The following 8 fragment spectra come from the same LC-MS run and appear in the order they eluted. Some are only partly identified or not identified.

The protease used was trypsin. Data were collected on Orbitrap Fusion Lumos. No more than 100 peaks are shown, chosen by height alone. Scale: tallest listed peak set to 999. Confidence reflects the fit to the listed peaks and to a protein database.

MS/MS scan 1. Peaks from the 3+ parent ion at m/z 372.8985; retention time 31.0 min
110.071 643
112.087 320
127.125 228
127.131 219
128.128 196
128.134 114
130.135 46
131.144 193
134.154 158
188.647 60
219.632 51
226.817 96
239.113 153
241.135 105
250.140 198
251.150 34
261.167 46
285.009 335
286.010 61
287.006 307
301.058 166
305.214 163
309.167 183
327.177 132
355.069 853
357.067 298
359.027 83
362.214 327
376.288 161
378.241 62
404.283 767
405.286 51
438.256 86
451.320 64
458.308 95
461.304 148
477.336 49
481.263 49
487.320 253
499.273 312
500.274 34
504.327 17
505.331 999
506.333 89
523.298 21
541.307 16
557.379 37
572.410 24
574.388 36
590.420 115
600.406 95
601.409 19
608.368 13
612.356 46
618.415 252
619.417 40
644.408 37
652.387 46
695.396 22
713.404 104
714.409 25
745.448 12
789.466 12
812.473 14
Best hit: [TMTpro]-VTLRGE[Dehydrated]R
Assignment confidence: 0.75
Runners-up: other (confidence 0.25)
Fragment assignments: y4 (499.27), y4++ (250.14), y5 (612.36), y6 (713.40), b1 (404.28), b2 (505.33), b3 (618.42), y4-H2O (481.26), y4-H2O++ (241.14), y6-H2O (695.40), b2-H2O (487.32), b3-H2O (600.41), a1 (376.29), a2 (477.34), a3 (590.42), R-NH3 immonium (112.09), cleaved tag (305.21), reporter (127.13), reporter (127.13), reporter (128.13), reporter (128.13), reporter (130.14), reporter (131.14), reporter (134.15), b1 iso1 (405.29), y4 iso1 (500.27), b2 iso1 (506.33), b3-H2O iso1 (601.41), b3 iso1 (619.42), y6 iso1 (714.41)

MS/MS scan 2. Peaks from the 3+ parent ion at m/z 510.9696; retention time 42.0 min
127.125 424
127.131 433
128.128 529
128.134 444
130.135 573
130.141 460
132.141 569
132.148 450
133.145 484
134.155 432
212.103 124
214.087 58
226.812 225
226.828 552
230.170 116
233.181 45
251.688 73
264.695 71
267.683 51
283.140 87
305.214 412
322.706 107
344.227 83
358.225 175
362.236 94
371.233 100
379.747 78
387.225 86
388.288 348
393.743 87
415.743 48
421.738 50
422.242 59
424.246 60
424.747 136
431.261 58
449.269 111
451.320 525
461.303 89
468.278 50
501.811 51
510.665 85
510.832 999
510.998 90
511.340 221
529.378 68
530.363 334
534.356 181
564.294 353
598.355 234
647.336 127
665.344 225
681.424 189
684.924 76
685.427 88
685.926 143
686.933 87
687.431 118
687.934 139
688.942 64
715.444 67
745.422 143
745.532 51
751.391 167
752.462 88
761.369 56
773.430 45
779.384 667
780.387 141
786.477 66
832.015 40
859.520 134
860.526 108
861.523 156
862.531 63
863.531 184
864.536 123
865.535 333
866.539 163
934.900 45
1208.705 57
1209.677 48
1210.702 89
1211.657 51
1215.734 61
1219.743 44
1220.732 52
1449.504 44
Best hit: K[TMTpro]PNAAFM[Oxidation]K[TMTpro]
Assignment confidence: 0.85
Runners-up: other (confidence 0.15)
Fragment assignments: y1 (451.32), y2 (598.36), y3 (745.42), b2 (530.36), b3++ (322.71), b4 (715.44), b4++ (358.23), b5 (786.48), b5++ (393.74), y2-CH4SO (534.36), y3-CH4SO (681.42), y4-CH4SO (752.46), cleaved tag (305.21), reporter (127.13), reporter (127.13), reporter (128.13), reporter (128.13), reporter (130.14), reporter (130.14), reporter (132.14), reporter (132.15), reporter (133.15), reporter (134.16)

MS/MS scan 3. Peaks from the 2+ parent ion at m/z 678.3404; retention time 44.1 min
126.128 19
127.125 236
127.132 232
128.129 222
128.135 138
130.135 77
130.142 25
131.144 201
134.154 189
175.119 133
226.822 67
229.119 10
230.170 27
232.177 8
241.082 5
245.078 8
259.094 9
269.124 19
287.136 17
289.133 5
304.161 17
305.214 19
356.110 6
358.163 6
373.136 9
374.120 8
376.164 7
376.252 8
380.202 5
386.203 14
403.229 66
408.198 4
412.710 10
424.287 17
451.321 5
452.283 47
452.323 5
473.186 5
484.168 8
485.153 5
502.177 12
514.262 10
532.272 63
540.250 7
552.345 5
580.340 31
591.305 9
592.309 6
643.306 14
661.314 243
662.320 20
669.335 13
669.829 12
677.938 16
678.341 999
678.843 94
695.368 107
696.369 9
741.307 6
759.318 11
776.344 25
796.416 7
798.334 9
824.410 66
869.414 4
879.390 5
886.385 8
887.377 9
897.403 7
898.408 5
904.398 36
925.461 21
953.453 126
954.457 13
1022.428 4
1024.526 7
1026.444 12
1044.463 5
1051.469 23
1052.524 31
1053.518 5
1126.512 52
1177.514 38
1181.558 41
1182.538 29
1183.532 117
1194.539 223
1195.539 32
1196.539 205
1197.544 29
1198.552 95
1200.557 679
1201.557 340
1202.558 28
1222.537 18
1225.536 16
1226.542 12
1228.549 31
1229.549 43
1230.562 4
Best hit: [TMTpro]-FQDEEVQ[Deamidated]R
Assignment confidence: 0.99
Fragment assignments: y1 (175.12), y2 (304.16), y3 (403.23), y4 (532.27), y5 (661.31), y6 (776.34), y7 (904.40), b1 (452.28), b2 (580.34), b3 (695.37), b4 (824.41), b5 (953.45), b6 (1052.52), b7 (1181.56), y2-NH3 (287.14), y3-NH3 (386.20), y4-H2O (514.26), y5-H2O (643.31), y6-NH3 (759.32), y7-H2O (886.39), y7-NH3 (887.38), a1 (424.29), a2 (552.35), a4 (796.42), a5 (925.46), a6 (1024.53), p-H2O++ (669.34), p++ (678.34), internal DEE-H2O (356.11), internal EEV (358.16), internal QDE (373.14), internal DEE (374.12), internal DEEV (473.19), internal QDEE (502.18), cleaved tag (305.21), reporter (126.13), reporter (127.13), reporter (127.13), reporter (128.13), reporter (128.14), reporter (130.14), reporter (130.14), reporter (131.14), reporter (134.15), y5 iso1 (662.32), p++ iso1 (678.84), b3 iso1 (696.37), b5 iso1 (954.46)

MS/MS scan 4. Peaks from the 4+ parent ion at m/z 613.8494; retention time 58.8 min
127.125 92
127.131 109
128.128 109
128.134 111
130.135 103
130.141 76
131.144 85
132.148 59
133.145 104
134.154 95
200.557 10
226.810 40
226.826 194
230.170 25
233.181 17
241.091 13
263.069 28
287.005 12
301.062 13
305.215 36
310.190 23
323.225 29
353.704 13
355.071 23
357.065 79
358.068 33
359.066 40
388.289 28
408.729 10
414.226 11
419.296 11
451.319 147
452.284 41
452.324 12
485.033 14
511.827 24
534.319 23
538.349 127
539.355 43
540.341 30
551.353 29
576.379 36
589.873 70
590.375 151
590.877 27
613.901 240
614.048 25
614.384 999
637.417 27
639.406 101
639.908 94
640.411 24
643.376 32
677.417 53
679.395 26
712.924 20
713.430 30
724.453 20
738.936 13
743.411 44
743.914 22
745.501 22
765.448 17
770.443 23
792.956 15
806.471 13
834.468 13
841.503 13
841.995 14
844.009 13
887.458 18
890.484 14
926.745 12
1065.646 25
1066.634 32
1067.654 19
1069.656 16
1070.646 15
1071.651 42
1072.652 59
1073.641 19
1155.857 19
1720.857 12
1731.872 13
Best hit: [TMTpro]-K[TMTpro]GLDGVVM[Oxidation]DTSSVSK[TMTpro] selected as M+1
Assignment confidence: 0.90
Fragment assignments: y1 (451.32), y2 (538.35), y3 (637.42), y4 (724.45), b4++ (511.83), b5++ (540.34), b6++ (589.87), b7++ (639.41), b8++ (712.92), b9++ (770.44), cleaved tag (305.22), reporter (127.13), reporter (127.13), reporter (128.13), reporter (128.13), reporter (130.14), reporter (130.14), reporter (131.14), reporter (132.15), reporter (133.15), reporter (134.15), y1 iso1 (452.32), y2 iso1 (539.36), b6++ iso1 (590.38), b6++ iso2 (590.88), b7++ iso1 (639.91), b7++ iso2 (640.41), b8++ iso1 (713.43)

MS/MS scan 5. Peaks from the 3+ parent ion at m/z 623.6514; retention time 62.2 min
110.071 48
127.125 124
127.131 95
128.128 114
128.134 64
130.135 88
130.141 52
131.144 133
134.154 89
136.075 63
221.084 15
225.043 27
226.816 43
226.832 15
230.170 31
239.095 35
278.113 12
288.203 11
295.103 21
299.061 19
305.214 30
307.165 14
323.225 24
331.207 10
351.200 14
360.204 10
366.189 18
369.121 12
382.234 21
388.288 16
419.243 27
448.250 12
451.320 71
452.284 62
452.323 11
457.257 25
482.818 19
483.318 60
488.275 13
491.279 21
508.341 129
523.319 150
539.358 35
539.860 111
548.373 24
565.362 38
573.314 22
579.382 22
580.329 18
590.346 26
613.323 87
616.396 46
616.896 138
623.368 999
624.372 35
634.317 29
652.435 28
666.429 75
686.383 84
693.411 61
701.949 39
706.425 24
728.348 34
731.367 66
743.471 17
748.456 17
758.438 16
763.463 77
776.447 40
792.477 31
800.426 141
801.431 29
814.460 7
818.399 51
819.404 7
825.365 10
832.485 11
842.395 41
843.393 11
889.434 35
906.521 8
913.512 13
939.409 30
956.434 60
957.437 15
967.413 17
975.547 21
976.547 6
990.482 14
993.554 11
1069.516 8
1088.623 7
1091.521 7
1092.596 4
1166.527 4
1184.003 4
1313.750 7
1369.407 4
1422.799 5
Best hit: [TMTpro]-FAYNINNN[Deamidated]GHMLR
Assignment confidence: 0.99
Fragment assignments: y2 (288.20), y3 (419.24), y5 (613.32), y5++ (307.17), y6 (728.35), y7 (842.40), y8 (956.43), y9 (1069.52), b1 (452.28), b2 (523.32), b3 (686.38), b4 (800.43), b5 (913.51), y7-NH3 (825.37), y8-NH3 (939.41), y10-NH3 (1166.53), H immonium (110.07), Y immonium (136.08), cleaved tag (305.21), reporter (127.13), reporter (127.13), reporter (128.13), reporter (128.13), reporter (130.14), reporter (130.14), reporter (131.14), reporter (134.15), b4 iso1 (801.43), y7 iso1 (843.39), y8 iso1 (957.44)

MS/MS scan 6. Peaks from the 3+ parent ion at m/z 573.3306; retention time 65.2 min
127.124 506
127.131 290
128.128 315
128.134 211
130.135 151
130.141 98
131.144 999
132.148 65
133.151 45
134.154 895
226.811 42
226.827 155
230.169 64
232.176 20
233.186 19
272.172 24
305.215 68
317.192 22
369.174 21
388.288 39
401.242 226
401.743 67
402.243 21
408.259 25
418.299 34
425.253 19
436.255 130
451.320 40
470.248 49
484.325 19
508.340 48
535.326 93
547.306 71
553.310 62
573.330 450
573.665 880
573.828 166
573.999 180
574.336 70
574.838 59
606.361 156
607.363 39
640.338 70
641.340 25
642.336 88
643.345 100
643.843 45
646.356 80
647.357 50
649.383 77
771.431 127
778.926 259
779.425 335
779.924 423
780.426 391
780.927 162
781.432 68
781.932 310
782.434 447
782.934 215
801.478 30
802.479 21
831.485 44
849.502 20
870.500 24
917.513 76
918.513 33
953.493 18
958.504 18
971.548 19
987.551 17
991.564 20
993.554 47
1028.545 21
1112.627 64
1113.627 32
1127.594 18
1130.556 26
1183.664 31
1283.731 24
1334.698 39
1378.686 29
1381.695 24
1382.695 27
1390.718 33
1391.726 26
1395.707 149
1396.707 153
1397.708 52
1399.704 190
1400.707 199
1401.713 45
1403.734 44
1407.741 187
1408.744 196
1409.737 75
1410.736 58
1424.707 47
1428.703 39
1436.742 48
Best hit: none found

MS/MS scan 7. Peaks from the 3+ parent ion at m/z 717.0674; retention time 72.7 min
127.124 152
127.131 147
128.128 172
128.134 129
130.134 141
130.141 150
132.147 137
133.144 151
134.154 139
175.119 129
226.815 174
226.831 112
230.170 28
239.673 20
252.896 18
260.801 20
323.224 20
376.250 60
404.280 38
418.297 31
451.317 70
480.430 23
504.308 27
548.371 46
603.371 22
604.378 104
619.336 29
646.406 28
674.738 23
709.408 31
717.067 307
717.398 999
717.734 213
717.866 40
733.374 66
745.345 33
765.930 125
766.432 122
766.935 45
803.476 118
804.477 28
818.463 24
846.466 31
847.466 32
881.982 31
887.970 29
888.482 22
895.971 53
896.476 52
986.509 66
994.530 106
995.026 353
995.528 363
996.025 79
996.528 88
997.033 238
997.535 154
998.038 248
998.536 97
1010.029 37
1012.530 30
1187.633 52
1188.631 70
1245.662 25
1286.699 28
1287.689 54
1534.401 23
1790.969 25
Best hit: [TMTpro]-AQN[Deamidated]NIVNMRPYALALR
Assignment confidence: 0.98
Fragment assignments: y1 (175.12), y7 (803.48), y13++ (765.93), b1 (376.25), b2 (504.31), b3 (619.34), b4 (733.37), b5 (846.47), b13 (1790.97), b13++ (895.97), y10-NH3 (1187.63), y11-NH3 (1286.70), a5 (818.46), p+++ (717.07), reporter (127.12), reporter (127.13), reporter (128.13), reporter (128.13), reporter (130.13), reporter (130.14), reporter (132.15), reporter (133.14), reporter (134.15), y13++ iso1 (766.43), y13++ iso2 (766.94), y7 iso1 (804.48), b5 iso1 (847.47), b13++ iso1 (896.48), y10-NH3 iso1 (1188.63)

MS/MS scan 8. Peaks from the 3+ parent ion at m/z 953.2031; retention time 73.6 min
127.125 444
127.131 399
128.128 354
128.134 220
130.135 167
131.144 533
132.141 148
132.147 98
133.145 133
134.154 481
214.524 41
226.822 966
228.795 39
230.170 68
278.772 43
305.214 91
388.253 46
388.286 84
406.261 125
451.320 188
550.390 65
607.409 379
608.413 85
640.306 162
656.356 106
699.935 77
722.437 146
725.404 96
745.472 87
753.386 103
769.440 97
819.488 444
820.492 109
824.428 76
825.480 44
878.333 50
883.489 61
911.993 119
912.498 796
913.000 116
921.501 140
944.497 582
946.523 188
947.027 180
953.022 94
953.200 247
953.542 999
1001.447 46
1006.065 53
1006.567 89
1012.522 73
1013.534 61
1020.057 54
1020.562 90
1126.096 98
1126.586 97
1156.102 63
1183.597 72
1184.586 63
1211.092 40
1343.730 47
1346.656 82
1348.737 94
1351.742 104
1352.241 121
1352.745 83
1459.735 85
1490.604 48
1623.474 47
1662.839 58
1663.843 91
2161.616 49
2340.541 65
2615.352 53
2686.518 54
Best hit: [TMTpro]-TYSINEGNYIK[TMTpro]FPN[Deamidated]GVK[TMTpro]
Assignment confidence: 0.99
Fragment assignments: y1 (451.32), y2 (550.39), y3 (607.41), y4 (722.44), y5 (819.49), y7++ (699.94), b1 (406.26), b3 (656.36), b4 (769.44), b5 (883.49), b6 (1012.52), b8 (1183.60), b9 (1346.66), b10 (1459.74), b11++ (946.52), b12++ (1020.06), b14++ (1126.10), p+++ (953.20), cleaved tag (305.21), reporter (127.13), reporter (127.13), reporter (128.13), reporter (128.13), reporter (130.14), reporter (131.14), reporter (132.14), reporter (132.15), reporter (133.15), reporter (134.15), y3 iso1 (608.41), y5 iso1 (820.49), b11++ iso1 (947.03), b6 iso1 (1013.53), b12++ iso1 (1020.56)